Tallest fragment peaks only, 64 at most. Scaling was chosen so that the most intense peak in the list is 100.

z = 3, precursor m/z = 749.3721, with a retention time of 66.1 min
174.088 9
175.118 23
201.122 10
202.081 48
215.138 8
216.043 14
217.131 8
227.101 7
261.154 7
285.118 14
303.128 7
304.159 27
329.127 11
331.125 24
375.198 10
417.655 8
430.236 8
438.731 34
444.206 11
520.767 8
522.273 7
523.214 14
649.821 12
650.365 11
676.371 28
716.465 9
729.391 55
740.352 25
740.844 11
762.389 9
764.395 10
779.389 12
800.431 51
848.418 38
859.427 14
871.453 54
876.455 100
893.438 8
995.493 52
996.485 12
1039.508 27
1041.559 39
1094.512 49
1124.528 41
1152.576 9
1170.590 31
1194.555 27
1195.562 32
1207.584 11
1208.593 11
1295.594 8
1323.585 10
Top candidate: NSELKPFYDIYPEKFNNK (confidence 99%)
PTMs: none
Formula: C105H152N24O31
Mass error: -4.9 ppm
Share of listed intensity explained: 36%
Backbone bonds with an ion: 10 of 17
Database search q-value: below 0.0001
Residues whose order the peaks leave open: N1-S2, K5-D9, P12-E13, N17-K18
Fragment ions:
174.088 9 a2
175.118 23 ?
201.122 10 ?
202.081 48 b2
215.138 8 ?
216.043 14 ?
217.131 8 ?
227.101 7 ?
261.154 7 y2
285.118 14 ?
303.128 7 a3
304.159 27 ?
329.127 11 ?
331.125 24 b3
375.198 10 y3
417.655 8 ?
430.236 8 ?
438.731 34 y7^2
444.206 11 b4
520.767 8 ?
522.273 7 y4
523.214 14 internal PFYD
649.821 12 ?
650.365 11 y5
676.371 28 ?
716.465 9 ?
729.391 55 ?
740.352 25 ?
740.844 11 ?
762.389 9 ?
764.395 10 ?
779.389 12 ?
800.431 51 ?
848.418 38 ?
859.427 14 y7-NH3
871.453 54 ?
876.455 100 y7
893.438 8 y14-NH3^2
995.493 52 ?
996.485 12 ?
1039.508 27 y8
1041.559 39 ?
1094.512 49 b9
1124.528 41 ?
1152.576 9 ?
1170.590 31 ?
1194.555 27 ?
1195.562 32 ?
1207.584 11 b10
1208.593 11 b10+i
1295.594 8 ?
1323.585 10 ?

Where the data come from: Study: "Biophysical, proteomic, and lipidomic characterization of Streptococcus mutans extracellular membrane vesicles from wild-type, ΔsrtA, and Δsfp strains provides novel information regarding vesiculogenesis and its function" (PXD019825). The sample was sourced from Streptococcus mutans serotype C. Sample conditions: material: cytoplasmic membrane; medium: Terleckyj defined medium; genotype: srtA deletion. The peptides come from proteins digested with trypsin. Which instrument? Q Exactive HF.